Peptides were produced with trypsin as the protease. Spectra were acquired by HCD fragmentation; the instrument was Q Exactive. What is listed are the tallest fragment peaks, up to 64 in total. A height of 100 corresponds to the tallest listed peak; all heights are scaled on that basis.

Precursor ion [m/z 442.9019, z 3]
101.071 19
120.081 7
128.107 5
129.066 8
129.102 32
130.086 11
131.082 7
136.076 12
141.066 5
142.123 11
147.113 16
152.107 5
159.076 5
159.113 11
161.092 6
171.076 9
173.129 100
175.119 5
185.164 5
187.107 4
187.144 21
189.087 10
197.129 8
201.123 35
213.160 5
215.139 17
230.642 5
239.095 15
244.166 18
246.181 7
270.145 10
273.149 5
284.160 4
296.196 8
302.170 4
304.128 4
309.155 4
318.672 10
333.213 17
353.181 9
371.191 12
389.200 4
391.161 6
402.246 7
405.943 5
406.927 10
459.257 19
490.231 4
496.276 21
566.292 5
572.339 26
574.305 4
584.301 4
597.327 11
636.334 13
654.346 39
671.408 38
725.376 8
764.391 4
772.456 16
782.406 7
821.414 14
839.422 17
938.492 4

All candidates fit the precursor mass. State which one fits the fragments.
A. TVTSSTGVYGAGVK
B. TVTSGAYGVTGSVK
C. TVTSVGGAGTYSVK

(C)
The b and y ions that match come to 7 for A, 7 for B and 13 for C.

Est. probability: 99%
Peak assignments:
* 173.129 = a2
* 654.346 = y6
* 201.123 = b2
* 129.102 = y1-H2O
* 496.276 = y4
* 101.071 = int(GA-CO)
* 839.422 = y9
* 333.213 = y3
* 147.113 = y1
* 821.414 = y9-H2O
* 636.334 = y6-H2O
* 136.076 = imm(Y)
* 371.191 = b4-H2O
* 130.086 = y1-NH3
* 597.327 = y5
* 159.113 = int(SV-CO)
* 189.087 = int(TS)
* 318.672 = y6-H2O²⁺
* 171.076 = int(TS-H2O)
* 129.066 = int(GA)
* 725.376 = y7
* 246.181 = y2
* 782.406 = y8
* 131.082 = int(GT-CO)
* 161.092 = int(TS-CO)
* 141.066 = int(GT-H2O)
* 159.076 = int(GT)
* 584.301 = b7-H2O
* 302.170 = b3
* 764.391 = y8-H2O
* 389.200 = b4
* 187.107 = int(SV)
* 938.492 = y10
* 284.160 = b3-H2O